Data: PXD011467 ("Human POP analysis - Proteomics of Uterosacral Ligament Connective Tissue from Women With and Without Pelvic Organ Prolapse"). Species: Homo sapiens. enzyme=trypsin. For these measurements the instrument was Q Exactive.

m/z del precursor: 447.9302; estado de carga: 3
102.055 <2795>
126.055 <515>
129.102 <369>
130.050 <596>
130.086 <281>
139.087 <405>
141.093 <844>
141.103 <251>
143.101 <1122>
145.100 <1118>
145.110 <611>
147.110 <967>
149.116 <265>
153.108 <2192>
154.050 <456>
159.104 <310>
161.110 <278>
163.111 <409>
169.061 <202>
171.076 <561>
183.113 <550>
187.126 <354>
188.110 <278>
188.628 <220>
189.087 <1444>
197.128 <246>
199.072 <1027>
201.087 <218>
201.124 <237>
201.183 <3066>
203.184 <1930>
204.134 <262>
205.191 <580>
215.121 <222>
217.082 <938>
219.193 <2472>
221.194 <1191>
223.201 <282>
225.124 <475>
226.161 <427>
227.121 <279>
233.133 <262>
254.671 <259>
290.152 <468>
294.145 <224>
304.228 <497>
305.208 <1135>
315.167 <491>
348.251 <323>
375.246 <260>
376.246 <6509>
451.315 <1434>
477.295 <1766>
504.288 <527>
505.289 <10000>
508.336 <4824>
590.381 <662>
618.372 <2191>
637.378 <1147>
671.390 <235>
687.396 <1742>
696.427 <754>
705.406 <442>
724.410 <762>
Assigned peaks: y1 +K[+304.2054] 451.315 | y1^2 226.161 | y2 +G 508.336 | y2^2 254.671 | y3 +E 637.378 | y4 +S 724.410 | b1 +[+304.2054]-A 376.246 | b2 +E 505.289 | b3 +L 618.372 | b4 +S 705.406 | b4-18 687.396 | a1 348.251 | a2 477.295 | a3 590.381 | precursor^2 671.390 | int LS-18 183.113 | int SE-28 189.087 | int SE-18 199.072 | int LS 201.124 | int SE 217.082 | E immonium 102.055 | whole tag 305.208
First choice: [+304.2054]-AELSEGK[+304.2054] - confident
PTMs: an iTRAQ 8-plex tag on the N-terminus and an iTRAQ 8-plex tag on K7 | Precursor error: -5.5 ppm | Backbone bonds with an ion: 6 of 6 | Residues whose order the peaks leave open: none